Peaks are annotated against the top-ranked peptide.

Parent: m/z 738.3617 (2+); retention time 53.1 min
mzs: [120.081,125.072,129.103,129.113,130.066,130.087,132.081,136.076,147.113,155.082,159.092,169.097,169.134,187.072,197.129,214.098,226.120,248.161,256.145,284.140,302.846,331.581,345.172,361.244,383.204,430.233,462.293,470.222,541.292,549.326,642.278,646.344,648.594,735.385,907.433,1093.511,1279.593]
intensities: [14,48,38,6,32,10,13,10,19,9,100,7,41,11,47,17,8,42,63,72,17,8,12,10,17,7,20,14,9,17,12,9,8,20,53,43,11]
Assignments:
mz,ion
147.113,y1
248.161,y2
361.244,y3
462.293,y4
549.326,y5
735.385,y7
907.433,y9
1093.511,y10
1279.593,y11
197.129,b2
383.204,b3
129.103,y1-H2O
130.087,y1-NH3
169.134,a2
187.072,int(GE)
256.145,int(PW-CO)
284.140,int(PW)
159.092,imm(W)
Likeliest peptide: VPWWGDGESTLTK
Chance of being right: 99%
PTMs: none
Mass error: -0.3 ppm
Intensity explained: 71%
Backbone bonds with an ion: 9 of 12
Termini: one end was not made by the enzyme
Order not fixed by the main ion series: V1-P2, G5-D6, G7-E8

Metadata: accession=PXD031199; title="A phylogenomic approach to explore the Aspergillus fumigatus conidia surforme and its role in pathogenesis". The digestion used trypsin. Run on Q Exactive HF.